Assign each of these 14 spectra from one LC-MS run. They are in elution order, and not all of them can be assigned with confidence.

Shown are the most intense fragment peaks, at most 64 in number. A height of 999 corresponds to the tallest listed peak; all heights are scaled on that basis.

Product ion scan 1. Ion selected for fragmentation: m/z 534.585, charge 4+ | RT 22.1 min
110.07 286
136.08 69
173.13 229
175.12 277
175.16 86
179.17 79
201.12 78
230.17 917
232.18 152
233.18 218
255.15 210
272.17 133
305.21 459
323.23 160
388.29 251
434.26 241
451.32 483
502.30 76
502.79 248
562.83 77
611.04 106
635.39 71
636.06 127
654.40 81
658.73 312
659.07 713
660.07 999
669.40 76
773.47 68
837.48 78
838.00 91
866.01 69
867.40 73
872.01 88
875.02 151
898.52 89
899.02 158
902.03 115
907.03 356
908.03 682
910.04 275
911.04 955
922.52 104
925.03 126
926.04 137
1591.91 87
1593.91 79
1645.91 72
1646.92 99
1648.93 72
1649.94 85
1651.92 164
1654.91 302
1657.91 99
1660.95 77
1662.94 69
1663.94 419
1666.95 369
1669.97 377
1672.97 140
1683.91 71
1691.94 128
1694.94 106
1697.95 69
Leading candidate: (tmtpro)-EK(tmtpro)QEEK(tmtpro)K(tmtpro)
Conf.: 0.55
Alternatives: n/a
Explained peaks: 451.32 y1 | 635.39 y5^2 | 434.26 b1 | 305.21 whole tag

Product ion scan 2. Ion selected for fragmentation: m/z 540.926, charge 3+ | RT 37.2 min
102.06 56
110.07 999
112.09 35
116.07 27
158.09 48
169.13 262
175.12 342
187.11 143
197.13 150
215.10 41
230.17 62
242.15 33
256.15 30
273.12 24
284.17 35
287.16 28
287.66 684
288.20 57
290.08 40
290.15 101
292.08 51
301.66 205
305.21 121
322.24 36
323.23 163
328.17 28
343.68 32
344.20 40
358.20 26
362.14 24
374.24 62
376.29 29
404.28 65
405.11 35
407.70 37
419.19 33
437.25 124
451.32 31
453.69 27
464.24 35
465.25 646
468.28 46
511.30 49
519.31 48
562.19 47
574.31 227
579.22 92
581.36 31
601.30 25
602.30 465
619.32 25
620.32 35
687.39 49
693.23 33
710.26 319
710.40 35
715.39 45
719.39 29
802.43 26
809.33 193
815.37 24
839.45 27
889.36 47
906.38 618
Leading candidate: (tmtpro)-C(cam)HLPVMC(cam)EDR
Conf.: 0.99
Alternatives: n/a
Explained peaks: 175.12 y1 | 290.15 y2 | 419.19 y3 | 579.22 y4 | 710.26 y5 | 809.33 y6 | 906.38 y7 | 453.69 y7^2 | 465.25 b1 | 602.30 b2 | 301.66 b2^2 | 715.39 b3 | 358.20 b3^2 | 158.09 y1-NH3 | 273.12 y2-NH3 | 562.19 y4-NH3 | 693.23 y5-NH3 | 889.36 y7-NH3 | 437.25 a1 | 574.31 a2 | 687.39 a3 | 169.13 PV-CO internal | 197.13 PV internal | 290.08 C(cam)E internal | 292.08 MC(cam) internal | 328.17 PVM internal | 405.11 C(cam)ED internal | 102.06 imm E | 110.07 imm H | 112.09 imm R-NH3 | 305.21 whole tag

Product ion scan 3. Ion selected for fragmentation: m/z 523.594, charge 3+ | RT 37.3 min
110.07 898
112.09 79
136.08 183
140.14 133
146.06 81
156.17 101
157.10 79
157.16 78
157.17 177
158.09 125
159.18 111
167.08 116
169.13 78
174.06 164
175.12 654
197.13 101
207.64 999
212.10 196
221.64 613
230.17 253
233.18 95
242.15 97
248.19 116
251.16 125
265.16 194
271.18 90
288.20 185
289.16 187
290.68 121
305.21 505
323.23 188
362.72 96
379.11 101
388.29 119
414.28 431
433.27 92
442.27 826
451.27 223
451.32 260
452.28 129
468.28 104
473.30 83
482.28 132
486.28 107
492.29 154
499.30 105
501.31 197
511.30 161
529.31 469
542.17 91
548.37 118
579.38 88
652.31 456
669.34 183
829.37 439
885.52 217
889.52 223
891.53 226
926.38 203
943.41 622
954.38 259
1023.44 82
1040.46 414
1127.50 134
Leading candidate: (tmtpro)-HSPNC(cam)W(diox)YLR
Conf.: 0.90
Alternatives: n/a
Explained peaks: 175.12 y1 | 288.20 y2 | 451.27 y3 | 669.34 y4 | 829.37 y5 | 943.41 y6 | 1040.46 y7 | 1127.50 y8 | 442.27 b1 | 221.64 b1^2 | 529.31 b2 | 265.16 b2^2 | 158.09 y1-NH3 | 271.18 y2-NH3 | 652.31 y4-NH3 | 926.38 y6-NH3 | 1023.44 y7-NH3 | 511.30 b2-H2O | 414.28 a1 | 501.31 a2 | 212.10 PN internal | 379.11 C(cam)W(diox) internal | 542.17 C(cam)W(diox)Y internal | 110.07 imm H | 112.09 imm R-NH3 | 136.08 imm Y | 305.21 whole tag

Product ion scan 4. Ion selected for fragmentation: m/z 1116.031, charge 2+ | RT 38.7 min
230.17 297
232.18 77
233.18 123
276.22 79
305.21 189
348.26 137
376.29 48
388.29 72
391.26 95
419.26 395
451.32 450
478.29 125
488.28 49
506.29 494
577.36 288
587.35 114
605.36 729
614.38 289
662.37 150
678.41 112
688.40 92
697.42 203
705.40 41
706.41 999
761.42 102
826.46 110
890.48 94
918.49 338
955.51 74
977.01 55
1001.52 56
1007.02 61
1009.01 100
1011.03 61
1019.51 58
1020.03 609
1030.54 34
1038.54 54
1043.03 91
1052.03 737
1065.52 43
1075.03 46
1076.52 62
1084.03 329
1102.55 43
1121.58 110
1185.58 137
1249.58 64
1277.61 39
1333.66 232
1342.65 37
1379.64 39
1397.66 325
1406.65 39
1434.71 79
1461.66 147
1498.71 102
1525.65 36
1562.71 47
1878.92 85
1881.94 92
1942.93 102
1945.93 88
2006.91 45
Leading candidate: (tmtpro)-NSVTPDM(diox)MEEM(ox)YK(tmtpro)
Conf.: 0.50
Alternatives: (tmtpro)-NSVTPDMM(diox)EEM(ox)YK(tmtpro), 0.40
The fragments leave the site open.
Explained peaks, assuming the first: 451.32 y1 | 614.38 y2 | 761.42 y3 | 1019.51 y5 | 1525.65 y9 | 419.26 b1 | 506.29 b2 | 605.36 b3 | 706.41 b4 | 918.49 b6 | 697.42 y3-CH4SO | 826.46 y4-CH4SO | 955.51 y5-CH4SO | 1249.58 y7-CH4SO | 1461.66 y9-CH4SO | 1562.71 y10-CH4SO | 488.28 b2-H2O | 587.35 b3-H2O | 688.40 b4-H2O | 391.26 a1 | 478.29 a2 | 577.36 a3 | 678.41 a4 | 1084.03 p-CH4SO^2 | 305.21 whole tag

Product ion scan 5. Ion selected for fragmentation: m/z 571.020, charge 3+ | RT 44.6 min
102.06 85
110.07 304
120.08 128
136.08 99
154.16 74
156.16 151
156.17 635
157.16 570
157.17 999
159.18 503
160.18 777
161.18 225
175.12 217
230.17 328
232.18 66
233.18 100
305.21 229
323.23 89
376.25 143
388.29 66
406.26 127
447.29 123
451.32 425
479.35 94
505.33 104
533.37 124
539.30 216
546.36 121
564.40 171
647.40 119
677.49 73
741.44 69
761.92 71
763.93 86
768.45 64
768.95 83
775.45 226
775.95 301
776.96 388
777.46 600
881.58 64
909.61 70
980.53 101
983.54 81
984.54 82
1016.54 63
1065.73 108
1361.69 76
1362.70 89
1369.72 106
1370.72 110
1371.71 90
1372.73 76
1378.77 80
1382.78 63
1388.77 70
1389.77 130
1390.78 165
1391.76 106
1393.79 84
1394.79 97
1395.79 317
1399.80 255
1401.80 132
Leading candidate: (tmtpro)-TVNREELLK(tmtpro) as its M+1 isotope
Conf.: 0.75
Alternatives: n/a
Explained peaks: 451.32 y1 | 564.40 y2 | 677.49 y3 | 406.26 b1 | 505.33 b2 | 1016.54 b6-NH3 | 102.06 imm E | 305.21 whole tag

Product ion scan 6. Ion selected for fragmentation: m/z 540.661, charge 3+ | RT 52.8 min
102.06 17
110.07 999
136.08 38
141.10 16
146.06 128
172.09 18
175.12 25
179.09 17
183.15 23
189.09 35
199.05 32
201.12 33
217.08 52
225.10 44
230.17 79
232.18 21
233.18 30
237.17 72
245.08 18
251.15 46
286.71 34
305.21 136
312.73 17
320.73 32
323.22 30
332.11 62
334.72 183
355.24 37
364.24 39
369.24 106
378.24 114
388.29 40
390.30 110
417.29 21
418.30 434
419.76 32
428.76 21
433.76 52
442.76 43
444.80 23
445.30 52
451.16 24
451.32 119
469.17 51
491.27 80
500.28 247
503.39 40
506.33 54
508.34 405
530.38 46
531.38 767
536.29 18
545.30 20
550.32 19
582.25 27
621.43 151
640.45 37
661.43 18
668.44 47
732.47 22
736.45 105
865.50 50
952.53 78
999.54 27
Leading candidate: (tmtpro)-ILHSEDLGK(tmtpro)
Conf.: 0.99
Alternatives: n/a
Explained peaks: 451.32 y1 | 508.34 y2 | 621.43 y3 | 736.45 y4 | 865.50 y5 | 952.53 y6 | 545.30 y7^2 | 418.30 b1 | 531.38 b2 | 668.44 b3 | 334.72 b3^2 | 378.24 b4^2 | 442.76 b5^2 | 999.54 b6 | 500.28 b6^2 | 536.29 y7-H2O^2 | 369.24 b4-H2O^2 | 433.76 b5-H2O^2 | 491.27 b6-H2O^2 | 390.30 a1 | 503.39 a2 | 640.45 a3 | 189.09 SE-CO internal | 217.08 SE internal | 225.10 HS internal | 245.08 ED internal | 251.15 LH internal | 332.11 SED internal | 469.17 HSED internal | 102.06 imm E | 110.07 imm H | 305.21 whole tag

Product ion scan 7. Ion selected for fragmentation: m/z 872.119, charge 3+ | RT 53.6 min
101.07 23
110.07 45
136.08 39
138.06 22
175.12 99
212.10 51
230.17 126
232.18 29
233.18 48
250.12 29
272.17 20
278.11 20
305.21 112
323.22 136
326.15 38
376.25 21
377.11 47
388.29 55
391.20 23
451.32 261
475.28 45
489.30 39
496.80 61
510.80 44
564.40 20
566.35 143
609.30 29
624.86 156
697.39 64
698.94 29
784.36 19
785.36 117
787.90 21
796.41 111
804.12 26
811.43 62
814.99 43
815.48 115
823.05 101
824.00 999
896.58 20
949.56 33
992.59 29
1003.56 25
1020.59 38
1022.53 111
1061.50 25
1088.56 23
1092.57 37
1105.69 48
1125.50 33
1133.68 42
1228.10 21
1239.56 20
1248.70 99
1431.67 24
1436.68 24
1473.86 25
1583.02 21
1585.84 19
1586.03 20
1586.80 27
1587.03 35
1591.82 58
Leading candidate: (tmtpro)-RFVQNALN(deam)GNGDPNNMDK(tmtpro) as its M+1 isotope
Conf.: 0.60
Alternatives: (tmtpro)-RFVQNALDGNGDPNNMDK(tmtpro) as its M+1 isotope, 0.30
Explained peaks, assuming the first: 451.32 y1 | 566.35 y2 | 697.39 y3 | 811.43 y4 | 1022.53 y6 | 949.56 b5 | 475.28 b5^2 | 1020.59 b6 | 510.80 b6^2 | 1133.68 b7 | 1248.70 b8 | 624.86 b8^2 | 1591.82 b12 | 796.41 b12^2 | 1003.56 b6-NH3 | 787.90 b12-NH3^2 | 992.59 a6 | 1105.69 a7 | 326.15 PNN internal | 101.07 imm Q | 305.21 whole tag

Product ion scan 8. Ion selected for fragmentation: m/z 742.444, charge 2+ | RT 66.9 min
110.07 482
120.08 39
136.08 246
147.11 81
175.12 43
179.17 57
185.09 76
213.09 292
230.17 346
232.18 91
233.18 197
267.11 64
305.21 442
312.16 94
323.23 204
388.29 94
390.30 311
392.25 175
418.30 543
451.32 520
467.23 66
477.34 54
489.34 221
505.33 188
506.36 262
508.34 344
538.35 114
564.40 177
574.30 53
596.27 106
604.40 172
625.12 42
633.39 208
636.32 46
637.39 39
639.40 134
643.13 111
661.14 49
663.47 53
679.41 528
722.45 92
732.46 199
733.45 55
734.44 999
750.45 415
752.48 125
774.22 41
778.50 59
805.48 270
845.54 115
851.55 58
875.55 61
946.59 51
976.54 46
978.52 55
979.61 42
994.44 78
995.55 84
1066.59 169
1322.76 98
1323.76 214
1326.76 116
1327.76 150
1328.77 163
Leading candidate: (tmtpro)-IAW(kyn)APEGK(tmtpro)
Conf.: 0.90
Alternatives: n/a
Explained peaks: 451.32 y1 | 508.34 y2 | 637.39 y3 | 734.44 y4 | 805.48 y5 | 995.55 y6 | 1066.59 y7 | 418.30 b1 | 489.34 b2 | 679.41 b3 | 750.45 b4 | 976.54 b6 | 978.52 y6-NH3 | 390.30 a1 | 722.45 a4 | 305.21 whole tag

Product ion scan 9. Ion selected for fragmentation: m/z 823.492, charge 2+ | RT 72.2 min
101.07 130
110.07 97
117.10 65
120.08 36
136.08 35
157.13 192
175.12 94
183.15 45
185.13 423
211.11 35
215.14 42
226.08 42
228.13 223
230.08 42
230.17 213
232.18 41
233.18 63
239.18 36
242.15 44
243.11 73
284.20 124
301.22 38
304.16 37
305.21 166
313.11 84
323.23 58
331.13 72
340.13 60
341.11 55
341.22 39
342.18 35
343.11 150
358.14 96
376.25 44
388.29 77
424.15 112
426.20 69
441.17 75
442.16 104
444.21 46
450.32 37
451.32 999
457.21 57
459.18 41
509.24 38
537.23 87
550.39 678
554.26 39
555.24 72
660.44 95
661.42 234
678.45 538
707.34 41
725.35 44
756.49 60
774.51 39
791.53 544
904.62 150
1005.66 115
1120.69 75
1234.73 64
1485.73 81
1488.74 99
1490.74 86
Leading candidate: ALVQNDTLLQVK(tmtpro)
Conf.: 0.99
Alternatives: n/a
Explained peaks: 451.32 y1 | 550.39 y2 | 678.45 y3 | 791.53 y4 | 904.62 y5 | 1005.66 y6 | 1120.69 y7 | 1234.73 y8 | 185.13 b2 | 284.20 b3 | 660.44 y3-H2O | 661.42 y3-NH3 | 774.51 y4-NH3 | 725.35 b7-NH3 | 157.13 a2 | 215.14 TL internal | 228.13 VQ internal | 230.08 ND internal | 242.15 LQ internal | 243.11 QN internal | 313.11 NDT-H2O internal | 331.13 NDT internal | 341.22 LVQ internal | 342.18 VQN internal | 358.14 QND internal | 444.21 NDTL internal | 457.21 VQND internal | 459.18 QNDT internal | 101.07 imm Q | 305.21 whole tag

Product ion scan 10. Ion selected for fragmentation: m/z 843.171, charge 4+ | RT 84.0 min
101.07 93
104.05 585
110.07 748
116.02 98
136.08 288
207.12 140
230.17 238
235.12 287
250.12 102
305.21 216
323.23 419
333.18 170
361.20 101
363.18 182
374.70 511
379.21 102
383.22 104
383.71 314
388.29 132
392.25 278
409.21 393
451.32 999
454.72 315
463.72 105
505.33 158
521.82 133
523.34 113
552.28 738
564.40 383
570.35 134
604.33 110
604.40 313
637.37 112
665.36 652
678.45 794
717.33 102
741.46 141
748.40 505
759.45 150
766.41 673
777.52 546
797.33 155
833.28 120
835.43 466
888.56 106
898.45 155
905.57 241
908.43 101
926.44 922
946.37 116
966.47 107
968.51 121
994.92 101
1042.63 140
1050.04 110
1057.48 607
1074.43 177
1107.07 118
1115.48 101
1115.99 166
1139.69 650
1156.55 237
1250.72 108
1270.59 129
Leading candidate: (tmtpro)-SC(cam)LTC(cam)MVNYC(cam)EEHLQPHQVNIK(tmtpro) as its M+1 isotope
Conf.: 0.99
Alternatives: n/a
Explained peaks: 451.32 y1 | 564.40 y2 | 678.45 y3 | 777.52 y4 | 905.57 y5 | 1042.63 y6 | 521.82 y6^2 | 1139.69 y7 | 570.35 y7^2 | 759.45 y10^2 | 968.51 y13^2 | 1050.04 y14^2 | 392.25 b1 | 552.28 b2 | 665.36 b3 | 766.41 b4 | 926.44 b5 | 1057.48 b6 | 1156.55 b7 | 1270.59 b8 | 994.92 b13^2 | 1115.48 b15^2 | 1250.72 y8-NH3 | 748.40 b4-H2O | 908.43 b5-H2O | 637.37 a3 | 898.45 a5 | 207.12 PH-CO internal | 235.12 PH internal | 363.18 QPH internal | 379.21 HLQ internal | 101.07 imm Q | 104.05 imm M | 110.07 imm H | 136.08 imm Y | 305.21 whole tag | 1115.99 b15^2 M+1

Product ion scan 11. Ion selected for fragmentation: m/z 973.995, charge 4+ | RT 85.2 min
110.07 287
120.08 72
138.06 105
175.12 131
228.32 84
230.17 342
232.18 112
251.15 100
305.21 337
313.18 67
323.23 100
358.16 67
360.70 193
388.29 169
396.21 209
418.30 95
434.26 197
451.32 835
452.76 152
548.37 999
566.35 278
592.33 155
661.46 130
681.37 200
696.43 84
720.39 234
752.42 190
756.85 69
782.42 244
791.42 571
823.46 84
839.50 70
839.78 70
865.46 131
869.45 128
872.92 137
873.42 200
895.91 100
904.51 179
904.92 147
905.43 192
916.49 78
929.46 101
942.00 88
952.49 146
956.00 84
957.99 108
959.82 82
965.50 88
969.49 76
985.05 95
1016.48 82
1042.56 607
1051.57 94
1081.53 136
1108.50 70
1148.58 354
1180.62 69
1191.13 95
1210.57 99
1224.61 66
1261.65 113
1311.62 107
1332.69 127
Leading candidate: (tmtpro)-ESAQAIEDLAGFK(tmtpro)DPAAGHTEESM(ox)TDDK(tmtpro) as its M+1 isotope
Conf.: 0.99
Alternatives: n/a
Explained peaks: 451.32 y1 | 566.35 y2 | 681.37 y3 | 782.42 y4 | 929.46 y5 | 1016.48 y6 | 756.85 y10^2 | 904.92 y14^2 | 434.26 b1 | 592.33 b3 | 720.39 b4 | 791.42 b5 | 904.51 b6 | 1148.58 b8 | 1261.65 b9 | 1332.69 b10 | 985.05 b13^2 | 1042.56 b14^2 | 839.78 b19^3 | 916.49 b21^3 | 865.46 y5-CH4SO | 952.49 y6-CH4SO | 1081.53 y7-CH4SO | 1210.57 y8-CH4SO | 1311.62 y9-CH4SO | 872.92 y14-CH4SO^2 | 895.91 y14-H2O^2 | 969.49 p-NH3^4 | 358.16 IED internal | 752.42 GFK(tmtpro)D internal | 110.07 imm H | 120.08 imm F | 305.21 whole tag | 873.42 y14-CH4SO^2 M+1 | 905.43 y14^2 M+1

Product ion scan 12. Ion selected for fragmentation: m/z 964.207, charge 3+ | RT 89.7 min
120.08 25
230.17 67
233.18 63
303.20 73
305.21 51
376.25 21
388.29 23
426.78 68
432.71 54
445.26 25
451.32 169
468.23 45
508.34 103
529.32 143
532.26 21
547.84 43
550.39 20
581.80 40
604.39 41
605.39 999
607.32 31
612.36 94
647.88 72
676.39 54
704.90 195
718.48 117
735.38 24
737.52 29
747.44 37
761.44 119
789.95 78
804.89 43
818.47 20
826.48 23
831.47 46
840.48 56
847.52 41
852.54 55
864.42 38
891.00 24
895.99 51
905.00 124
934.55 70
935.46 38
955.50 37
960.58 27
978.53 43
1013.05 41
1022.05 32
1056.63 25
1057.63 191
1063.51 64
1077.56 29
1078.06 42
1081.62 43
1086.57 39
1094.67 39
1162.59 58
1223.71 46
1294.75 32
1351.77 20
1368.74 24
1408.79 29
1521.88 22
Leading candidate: (tmtpro)-K(tmtpro)DLEEAGGLGTEFSELPGK(tmtpro) as its M+1 isotope
Conf.: 0.99
Alternatives: n/a
Explained peaks: 451.32 y1 | 508.34 y2 | 605.39 y3 | 303.20 y3^2 | 718.48 y4 | 847.52 y5 | 934.55 y6 | 1081.62 y7 | 1368.74 y10 | 737.52 b1 | 852.54 b2 | 426.78 b2^2 | 1094.67 b4 | 547.84 b4^2 | 1223.71 b5 | 612.36 b5^2 | 1294.75 b6 | 647.88 b6^2 | 1351.77 b7 | 676.39 b7^2 | 1408.79 b8 | 704.90 b8^2 | 1521.88 b9 | 761.44 b9^2 | 789.95 b10^2 | 840.48 b11^2 | 905.00 b12^2 | 978.53 b13^2 | 1022.05 b14^2 | 1086.57 b15^2 | 831.47 b11-H2O^2 | 895.99 b12-H2O^2 | 1013.05 b14-H2O^2 | 1077.56 b15-H2O^2 | 1078.06 b15-NH3^2 | 120.08 imm F | 305.21 whole tag

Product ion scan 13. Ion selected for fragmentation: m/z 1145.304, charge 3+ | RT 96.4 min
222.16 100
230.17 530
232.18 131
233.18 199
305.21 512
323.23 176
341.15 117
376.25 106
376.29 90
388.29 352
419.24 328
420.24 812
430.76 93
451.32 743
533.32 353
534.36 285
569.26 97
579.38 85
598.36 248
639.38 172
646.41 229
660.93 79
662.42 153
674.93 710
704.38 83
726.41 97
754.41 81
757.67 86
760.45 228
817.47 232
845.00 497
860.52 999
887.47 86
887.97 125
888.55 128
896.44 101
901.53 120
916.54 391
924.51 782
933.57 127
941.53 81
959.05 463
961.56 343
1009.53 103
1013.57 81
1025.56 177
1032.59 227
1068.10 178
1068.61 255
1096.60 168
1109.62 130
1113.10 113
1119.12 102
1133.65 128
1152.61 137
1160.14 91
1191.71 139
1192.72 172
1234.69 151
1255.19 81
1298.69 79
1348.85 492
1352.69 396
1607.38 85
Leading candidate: (tmtpro)-DLLNGVK(tmtpro)PQDIDFATTATPTQM(ox)K(tmtpro) as its M+1 isotope
Conf.: 0.99
Alternatives: n/a
Explained peaks: 451.32 y1 | 598.36 y2 | 726.41 y3 | 924.51 y5 | 1025.56 y6 | 1096.60 y7 | 1298.69 y9 | 420.24 b1 | 533.32 b2 | 646.41 b3 | 760.45 b4 | 817.47 b5 | 916.54 b6 | 1348.85 b7 | 674.93 b7^2 | 845.00 b10^2 | 901.53 b11^2 | 959.05 b12^2 | 1032.59 b13^2 | 1068.10 b14^2 | 1255.19 b18^2 | 534.36 y2-CH4SO | 662.42 y3-CH4SO | 860.52 y5-CH4SO | 961.56 y6-CH4SO | 1133.65 y8-CH4SO | 1234.69 y9-CH4SO | 1109.62 b15-H2O^2 | 1160.14 b16-H2O^2 | 888.55 a6 | 341.15 PQD internal | 569.26 PQDID internal | 305.21 whole tag | 1068.61 b14^2 M+1

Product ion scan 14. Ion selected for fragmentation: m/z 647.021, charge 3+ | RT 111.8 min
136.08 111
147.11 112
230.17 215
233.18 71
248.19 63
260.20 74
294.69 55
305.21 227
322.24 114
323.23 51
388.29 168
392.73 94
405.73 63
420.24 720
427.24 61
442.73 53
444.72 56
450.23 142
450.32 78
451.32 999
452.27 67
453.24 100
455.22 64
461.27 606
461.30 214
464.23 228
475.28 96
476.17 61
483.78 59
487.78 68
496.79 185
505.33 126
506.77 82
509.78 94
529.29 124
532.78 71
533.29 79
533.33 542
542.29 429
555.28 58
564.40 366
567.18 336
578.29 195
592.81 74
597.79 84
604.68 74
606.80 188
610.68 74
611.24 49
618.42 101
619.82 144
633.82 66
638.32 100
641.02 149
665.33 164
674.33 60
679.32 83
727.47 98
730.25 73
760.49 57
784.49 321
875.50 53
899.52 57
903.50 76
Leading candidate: (tmtpro)-DILPC(cam)LDGYLK(tmtpro) and an aluminium ion in place of three protons (+23.958 Da), position not fixed by the fragments
Conf.: 0.90
Alternatives: n/a
Explained peaks: 451.32 y1 | 564.40 y2 | 727.47 y3 | 784.49 y4 | 420.24 b1 | 533.33 b2 | 903.50 b5 | 453.24 y5-H2O^2 | 509.78 y6-H2O^2 | 638.32 y8-H2O^2 | 505.33 a2 | 618.42 a3 | 875.50 a5 | 641.02 p-H2O^3 | 567.18 PC(cam)LD(al)G internal | 730.25 PC(cam)LD(al)GY internal | 136.08 imm Y | 305.21 whole tag

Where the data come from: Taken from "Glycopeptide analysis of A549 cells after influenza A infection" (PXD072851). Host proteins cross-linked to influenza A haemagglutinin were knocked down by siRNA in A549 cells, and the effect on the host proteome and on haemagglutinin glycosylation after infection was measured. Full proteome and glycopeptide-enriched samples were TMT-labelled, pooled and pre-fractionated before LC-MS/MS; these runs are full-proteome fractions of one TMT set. Experimental condition: organism: Homo sapiens; influenza A virus; strain: A549; material: cells; fraction: F14. The enzyme used for digestion was trypsin. Precursor fragmentation: HCD.